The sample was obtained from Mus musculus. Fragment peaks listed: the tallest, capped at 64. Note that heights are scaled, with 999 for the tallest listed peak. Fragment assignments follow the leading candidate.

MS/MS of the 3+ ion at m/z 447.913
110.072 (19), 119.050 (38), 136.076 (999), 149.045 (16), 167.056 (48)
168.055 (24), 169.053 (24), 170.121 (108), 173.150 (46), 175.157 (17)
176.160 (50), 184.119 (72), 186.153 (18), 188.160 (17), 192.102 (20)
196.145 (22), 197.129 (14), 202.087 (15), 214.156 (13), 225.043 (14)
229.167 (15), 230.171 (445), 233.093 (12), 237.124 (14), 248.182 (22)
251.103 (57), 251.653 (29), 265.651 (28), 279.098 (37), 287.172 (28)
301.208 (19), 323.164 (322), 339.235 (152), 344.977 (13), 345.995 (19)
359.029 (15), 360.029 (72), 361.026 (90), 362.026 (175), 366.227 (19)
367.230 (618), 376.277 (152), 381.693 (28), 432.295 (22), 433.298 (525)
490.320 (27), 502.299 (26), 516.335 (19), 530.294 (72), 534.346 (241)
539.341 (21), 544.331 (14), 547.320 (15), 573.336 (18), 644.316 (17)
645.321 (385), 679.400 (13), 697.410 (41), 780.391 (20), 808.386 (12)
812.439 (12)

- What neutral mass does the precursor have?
  Applying (m/z − 1.00728) × 3 yields 1340.717 Da.

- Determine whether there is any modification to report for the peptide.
  Yes, this peptide carries a TMT 6/10/11-plex tag on the N-terminus, deamidation on N3 and a TMT 6/10/11-plex tag on K7.

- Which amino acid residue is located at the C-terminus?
  Lysine, K.

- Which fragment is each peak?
  376.277 -> y1, 433.298 -> y2, 534.346 -> y3, 697.410 -> y4, 812.439 -> y5, 367.230 -> b1, 184.119 -> b1^2, 530.294 -> b2, 265.651 -> b2^2, 645.321 -> b3, 323.164 -> b3^2, 808.386 -> b4, 516.335 -> y3-H2O, 679.400 -> y4-H2O, 339.235 -> a1, 502.299 -> a2, 780.391 -> a4, 251.103 -> int(YN(deam)-CO), 279.098 -> int(YN(deam)), 110.072 -> imm. H, 136.076 -> imm. Y, 230.171 -> intact tag

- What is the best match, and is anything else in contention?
  (tmt)-HYN(deam)YTGK(tmt)
Probability: 99%

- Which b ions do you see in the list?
  b1, b2, b3 and b4.

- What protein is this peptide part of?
  Sphingosine 1-phosphate receptor 1 (S1pr1, O08530), residues 28 to 34 (not unique: other genes encoding it, 1).